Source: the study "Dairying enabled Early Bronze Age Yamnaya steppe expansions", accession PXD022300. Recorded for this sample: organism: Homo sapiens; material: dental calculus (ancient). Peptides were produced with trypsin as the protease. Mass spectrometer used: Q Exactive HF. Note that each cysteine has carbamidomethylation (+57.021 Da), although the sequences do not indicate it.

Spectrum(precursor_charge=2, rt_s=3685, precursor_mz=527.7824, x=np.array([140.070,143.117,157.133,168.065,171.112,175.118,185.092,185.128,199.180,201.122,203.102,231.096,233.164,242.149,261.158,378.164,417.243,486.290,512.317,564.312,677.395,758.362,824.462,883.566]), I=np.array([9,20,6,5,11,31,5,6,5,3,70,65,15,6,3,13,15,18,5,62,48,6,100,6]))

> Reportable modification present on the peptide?
Nope.

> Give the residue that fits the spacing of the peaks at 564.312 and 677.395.
The peaks are 113.083 apart, matching leucine or isoleucine (L/I) with residue mass 113.084.

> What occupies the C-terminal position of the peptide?
Arginine, symbol R.

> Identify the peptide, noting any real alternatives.
TEFLFLER
How sure: 99%

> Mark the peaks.
y1 at 175.118; a2 at 203.102; b2 at 231.096; internal-FL-CO at 233.164; internal-FL at 261.158; b3 at 378.164; y3 at 417.243; y4 at 564.312; y5 at 677.395; y6 at 824.462

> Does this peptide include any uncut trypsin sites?
Zero.

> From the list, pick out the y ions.
y1, y3, y4, y5 and y6.